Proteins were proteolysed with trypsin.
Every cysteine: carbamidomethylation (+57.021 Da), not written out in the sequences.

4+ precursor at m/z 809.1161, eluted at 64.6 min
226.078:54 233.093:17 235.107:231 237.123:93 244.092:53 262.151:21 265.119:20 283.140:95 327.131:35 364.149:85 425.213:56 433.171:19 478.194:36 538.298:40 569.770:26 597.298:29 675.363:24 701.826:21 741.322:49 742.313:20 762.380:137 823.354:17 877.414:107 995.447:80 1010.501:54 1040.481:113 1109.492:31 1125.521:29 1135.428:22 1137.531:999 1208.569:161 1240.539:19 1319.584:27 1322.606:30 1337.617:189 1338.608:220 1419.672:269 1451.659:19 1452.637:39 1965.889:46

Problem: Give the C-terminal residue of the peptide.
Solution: Residue: arginine (R).

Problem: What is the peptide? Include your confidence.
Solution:
1) YAENPDDLRPWDNLDPNAPYDSHIYSR - almost certain, 99%

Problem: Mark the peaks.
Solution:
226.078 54 unknown
233.093 17 unknown
235.107 231 b2
237.123 93 unknown
244.092 53 EN internal
262.151 21 y2
265.119 20 unknown
283.140 95 PNA internal
327.131 35 NPD internal
364.149 85 b3
425.213 56 y3
433.171 19 unknown
478.194 36 b4
538.298 40 y4
569.770 26 unknown
597.298 29 PDDLR internal
675.363 24 y5
701.826 21 y12-17^2+
741.322 49 PWDNLD internal
742.313 20 unknown
762.380 137 y6
823.354 17 unknown
877.414 107 y7
995.447 80 unknown
1010.501 54 unknown
1040.481 113 y8
1109.492 31 unknown
1125.521 29 unknown
1135.428 22 unknown
1137.531 999 y9
1208.569 161 y10
1240.539 19 unknown
1319.584 27 unknown
1322.606 30 y11
1337.617 189 unknown
1338.608 220 unknown
1419.672 269 y12
1451.659 19 unknown
1452.637 39 unknown
1965.889 46 unknown

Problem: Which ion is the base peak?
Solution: The peak at m/z 1137.531 is the ion y9, which here means the last 9 residues (PYDSHIYSR), charge 1+.